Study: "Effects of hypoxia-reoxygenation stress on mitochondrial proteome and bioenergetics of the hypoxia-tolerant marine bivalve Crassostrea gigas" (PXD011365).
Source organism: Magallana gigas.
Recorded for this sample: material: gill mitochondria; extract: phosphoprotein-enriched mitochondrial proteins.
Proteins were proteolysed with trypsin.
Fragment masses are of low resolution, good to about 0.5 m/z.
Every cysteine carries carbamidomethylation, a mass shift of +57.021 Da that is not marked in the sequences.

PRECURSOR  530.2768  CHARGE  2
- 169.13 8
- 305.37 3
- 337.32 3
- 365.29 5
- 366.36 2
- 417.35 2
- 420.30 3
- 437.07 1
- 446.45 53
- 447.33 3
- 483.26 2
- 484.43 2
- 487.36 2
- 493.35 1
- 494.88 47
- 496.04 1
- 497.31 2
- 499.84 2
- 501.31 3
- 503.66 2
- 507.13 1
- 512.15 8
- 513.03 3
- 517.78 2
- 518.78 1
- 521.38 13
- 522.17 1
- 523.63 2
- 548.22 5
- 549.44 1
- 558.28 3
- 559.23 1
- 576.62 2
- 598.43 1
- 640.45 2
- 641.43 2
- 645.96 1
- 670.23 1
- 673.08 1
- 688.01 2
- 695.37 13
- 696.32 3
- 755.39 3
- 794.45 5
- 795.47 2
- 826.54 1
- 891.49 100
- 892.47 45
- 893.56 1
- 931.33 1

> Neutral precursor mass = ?
First m/z − 1.00728, then × 2: 1058.539 Da.

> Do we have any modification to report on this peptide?
No.

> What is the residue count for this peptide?
The peptide is 10 residues long.

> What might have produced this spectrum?
APPVFQDASK
Confidence in the match: near certain, 99%

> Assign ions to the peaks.
- 891.49: y8
- 446.45: y8²⁺
- 494.88: y9²⁺
- 892.47: y8+i
- 521.38: parent-H2O²⁺
- 695.37: y6
- 512.15: b5
- 169.13: b2
- 365.29: b4
- 794.45: y7
- 548.22: y5
- 755.39: b7
- 305.37: y3
- 696.32: y6+i
- 420.30: y4
- 513.03: b5+i
- 337.32: a4
- 795.47: y7+i
- 366.36: b4+i

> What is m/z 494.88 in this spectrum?
At m/z 494.88: y9²⁺, corresponding to the last 9 residues (PPVFQDASK), charge 2+.

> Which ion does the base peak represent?
At m/z 891.49 the ion is y8, which denotes the last 8 residues (PVFQDASK), charge 1+.

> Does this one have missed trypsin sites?
None present.

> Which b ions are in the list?
b2, b4, b5 and b7.